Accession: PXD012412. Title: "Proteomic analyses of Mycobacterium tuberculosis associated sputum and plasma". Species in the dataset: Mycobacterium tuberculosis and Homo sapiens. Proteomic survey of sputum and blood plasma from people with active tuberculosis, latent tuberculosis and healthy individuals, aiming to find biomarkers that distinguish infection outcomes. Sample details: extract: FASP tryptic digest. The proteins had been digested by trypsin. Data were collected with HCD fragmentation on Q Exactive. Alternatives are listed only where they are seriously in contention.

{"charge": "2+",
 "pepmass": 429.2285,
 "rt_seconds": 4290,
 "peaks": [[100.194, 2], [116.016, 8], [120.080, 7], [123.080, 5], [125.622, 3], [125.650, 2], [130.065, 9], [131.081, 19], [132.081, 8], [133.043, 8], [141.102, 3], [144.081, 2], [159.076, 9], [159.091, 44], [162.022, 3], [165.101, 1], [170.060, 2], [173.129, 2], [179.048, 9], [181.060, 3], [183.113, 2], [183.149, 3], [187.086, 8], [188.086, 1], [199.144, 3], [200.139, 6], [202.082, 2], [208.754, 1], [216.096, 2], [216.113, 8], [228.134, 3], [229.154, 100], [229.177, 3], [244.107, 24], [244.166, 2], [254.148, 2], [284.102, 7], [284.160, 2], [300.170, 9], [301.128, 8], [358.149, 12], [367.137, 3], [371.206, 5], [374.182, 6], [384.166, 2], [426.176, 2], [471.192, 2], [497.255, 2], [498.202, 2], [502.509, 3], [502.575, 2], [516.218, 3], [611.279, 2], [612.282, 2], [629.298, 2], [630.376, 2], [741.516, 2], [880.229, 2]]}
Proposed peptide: SAGWNIPI
Probability: 85%
Other contenders: none
Mods: none; Elemental formula: C40H60N10O11; Precursor mass error: -2.2 ppm; Bond coverage: 4 of 7; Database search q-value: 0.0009; Source protein: Serotransferrin (TF, P02787); Residues: 144-151
Marked peaks:
229.154: y2
159.091: Imm-W
244.107: GW internal
131.081: a2
358.149: GWN internal
159.076: b2
301.128: WN internal
216.113: GW-CO internal
200.139: NI-CO internal
228.134: NI internal
516.218: b5
216.096: b3
498.202: b5-H2O
612.282: b6-NH3
384.166: b4-H2O
629.298: b6